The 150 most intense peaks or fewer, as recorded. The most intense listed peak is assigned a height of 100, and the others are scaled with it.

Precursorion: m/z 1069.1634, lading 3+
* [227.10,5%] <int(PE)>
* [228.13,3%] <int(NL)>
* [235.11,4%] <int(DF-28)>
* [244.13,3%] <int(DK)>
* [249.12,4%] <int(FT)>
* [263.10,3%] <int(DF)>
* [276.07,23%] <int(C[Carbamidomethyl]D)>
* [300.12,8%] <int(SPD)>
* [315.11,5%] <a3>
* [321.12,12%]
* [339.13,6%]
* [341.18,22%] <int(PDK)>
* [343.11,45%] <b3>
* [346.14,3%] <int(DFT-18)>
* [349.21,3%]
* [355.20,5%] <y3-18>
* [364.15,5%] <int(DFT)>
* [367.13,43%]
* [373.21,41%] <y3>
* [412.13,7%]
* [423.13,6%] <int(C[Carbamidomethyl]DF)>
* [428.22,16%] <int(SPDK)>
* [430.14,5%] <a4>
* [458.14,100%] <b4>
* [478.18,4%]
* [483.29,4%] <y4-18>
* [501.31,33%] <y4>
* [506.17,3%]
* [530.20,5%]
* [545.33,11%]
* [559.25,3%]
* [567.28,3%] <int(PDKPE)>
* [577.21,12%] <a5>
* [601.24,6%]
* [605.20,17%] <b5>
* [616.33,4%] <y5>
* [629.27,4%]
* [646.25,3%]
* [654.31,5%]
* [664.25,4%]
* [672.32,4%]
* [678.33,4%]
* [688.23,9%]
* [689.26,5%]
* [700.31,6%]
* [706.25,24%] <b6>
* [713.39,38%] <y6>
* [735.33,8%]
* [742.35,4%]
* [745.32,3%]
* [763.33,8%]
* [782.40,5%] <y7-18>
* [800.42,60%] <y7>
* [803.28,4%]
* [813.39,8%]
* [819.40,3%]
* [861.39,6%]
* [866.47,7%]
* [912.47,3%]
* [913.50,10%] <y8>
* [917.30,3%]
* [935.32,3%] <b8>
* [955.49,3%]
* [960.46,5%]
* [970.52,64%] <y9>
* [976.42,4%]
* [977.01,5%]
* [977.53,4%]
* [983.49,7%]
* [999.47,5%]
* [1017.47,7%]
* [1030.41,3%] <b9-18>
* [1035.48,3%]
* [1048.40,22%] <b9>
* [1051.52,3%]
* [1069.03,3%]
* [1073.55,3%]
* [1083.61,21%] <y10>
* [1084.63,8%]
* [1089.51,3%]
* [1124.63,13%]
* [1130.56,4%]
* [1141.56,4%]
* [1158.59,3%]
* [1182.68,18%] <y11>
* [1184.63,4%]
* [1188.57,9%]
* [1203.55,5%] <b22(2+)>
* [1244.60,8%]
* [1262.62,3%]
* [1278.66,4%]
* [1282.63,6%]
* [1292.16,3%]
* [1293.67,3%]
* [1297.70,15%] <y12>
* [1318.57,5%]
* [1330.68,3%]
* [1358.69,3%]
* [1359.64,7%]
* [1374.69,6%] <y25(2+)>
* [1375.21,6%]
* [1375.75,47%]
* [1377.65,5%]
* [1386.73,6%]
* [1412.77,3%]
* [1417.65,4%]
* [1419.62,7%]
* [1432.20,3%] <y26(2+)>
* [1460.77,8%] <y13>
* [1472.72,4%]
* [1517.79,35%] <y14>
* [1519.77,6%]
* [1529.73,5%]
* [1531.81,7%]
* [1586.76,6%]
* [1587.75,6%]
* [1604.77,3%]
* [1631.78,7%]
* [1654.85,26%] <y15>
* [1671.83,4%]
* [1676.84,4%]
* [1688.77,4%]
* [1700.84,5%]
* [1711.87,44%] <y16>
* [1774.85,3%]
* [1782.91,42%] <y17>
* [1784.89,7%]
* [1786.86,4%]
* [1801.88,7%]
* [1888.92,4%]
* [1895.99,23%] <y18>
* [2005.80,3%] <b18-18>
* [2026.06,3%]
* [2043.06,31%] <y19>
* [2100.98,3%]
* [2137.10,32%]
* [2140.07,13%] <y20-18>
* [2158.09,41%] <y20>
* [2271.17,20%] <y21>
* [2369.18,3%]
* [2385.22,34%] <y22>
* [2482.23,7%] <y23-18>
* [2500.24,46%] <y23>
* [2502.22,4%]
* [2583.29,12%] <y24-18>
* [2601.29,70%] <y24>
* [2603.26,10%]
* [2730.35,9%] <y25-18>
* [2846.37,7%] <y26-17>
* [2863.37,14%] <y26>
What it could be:
* [Gln->pyro-Glu]-QAC[Carbamidomethyl]DFTDNLDFLAGHGYDVIGISPDKPEK: 0.99
Molecular formula: C142H209N35O48S
Precursor mass error: -0.8 ppm
Share of listed intensity explained: 67%
Organism: Streptomyces rimosus
Stretches of unproven order: Q1-C3, P27-K29

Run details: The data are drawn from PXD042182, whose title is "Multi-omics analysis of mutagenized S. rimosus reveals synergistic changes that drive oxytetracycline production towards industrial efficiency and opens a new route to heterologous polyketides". Sample origin: Streptomyces rimosus subsp. rimosus. The sample: material: cells. Cleavage enzyme: trypsin. Spectra were acquired on Q Exactive HF. These are deconvoluted peaks, so an ion of higher charge, the precursor included, can appear at its 1+ m/z.